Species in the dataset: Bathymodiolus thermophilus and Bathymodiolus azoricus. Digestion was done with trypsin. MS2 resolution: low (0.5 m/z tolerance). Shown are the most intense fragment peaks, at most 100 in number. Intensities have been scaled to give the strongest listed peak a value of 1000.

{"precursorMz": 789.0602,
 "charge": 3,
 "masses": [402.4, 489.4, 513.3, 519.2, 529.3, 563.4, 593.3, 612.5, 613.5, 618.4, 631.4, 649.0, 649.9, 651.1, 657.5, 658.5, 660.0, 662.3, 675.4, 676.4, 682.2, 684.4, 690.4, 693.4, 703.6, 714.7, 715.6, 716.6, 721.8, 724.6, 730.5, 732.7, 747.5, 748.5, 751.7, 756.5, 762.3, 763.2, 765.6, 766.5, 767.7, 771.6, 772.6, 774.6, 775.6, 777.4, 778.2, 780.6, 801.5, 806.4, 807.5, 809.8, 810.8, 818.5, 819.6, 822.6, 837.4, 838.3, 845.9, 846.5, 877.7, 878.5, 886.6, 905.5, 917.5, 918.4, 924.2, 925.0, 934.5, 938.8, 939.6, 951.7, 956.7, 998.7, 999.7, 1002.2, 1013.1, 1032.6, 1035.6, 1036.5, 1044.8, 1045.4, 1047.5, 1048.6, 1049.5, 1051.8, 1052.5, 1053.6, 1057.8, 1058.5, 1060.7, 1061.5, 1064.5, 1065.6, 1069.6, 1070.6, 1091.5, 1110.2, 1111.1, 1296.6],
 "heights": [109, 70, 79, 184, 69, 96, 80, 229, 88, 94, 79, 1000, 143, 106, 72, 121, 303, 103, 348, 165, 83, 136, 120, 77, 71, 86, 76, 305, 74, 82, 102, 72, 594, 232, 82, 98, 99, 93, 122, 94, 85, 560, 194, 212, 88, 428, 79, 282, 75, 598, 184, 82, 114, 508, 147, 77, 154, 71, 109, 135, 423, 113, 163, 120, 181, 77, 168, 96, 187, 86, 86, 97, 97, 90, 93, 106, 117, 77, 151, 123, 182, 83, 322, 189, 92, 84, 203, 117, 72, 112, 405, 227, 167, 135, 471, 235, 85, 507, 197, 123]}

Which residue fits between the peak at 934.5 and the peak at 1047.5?
The gap comes to 113.0. The residue that fits is leucine or isoleucine (L/I), residue mass 113.1.

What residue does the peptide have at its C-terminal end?
Lysine, K.

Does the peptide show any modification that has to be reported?
No modifications to list.

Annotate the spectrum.
402.4 → y4
489.4 → y5
631.4 → y13^2+
660.0 → y14^2+
675.4 → b6-H2O
676.4 → b6-H2O isotope
690.4 → y7
693.4 → b6
716.6 → y15^2+
747.5 → y8
748.5 → y8 isotope
771.6 → y16-H2O^2+
774.6 → b14^2+
780.6 → y16^2+
806.4 → b7
807.5 → b7 isotope
818.5 → y9
819.6 → y9 isotope
917.5 → y10 or b8-NH3
934.5 → b8
951.7 → y19^2+
1032.6 → y11
1044.8 → y21^2+
1047.5 → b9
1048.6 → b9 isotope
1060.7 → b21^2+
1110.2 → b22^2+

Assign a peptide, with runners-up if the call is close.
NYSVNDIQIGQTDVAGNSSGVVK (near certain)

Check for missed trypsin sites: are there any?
Zero.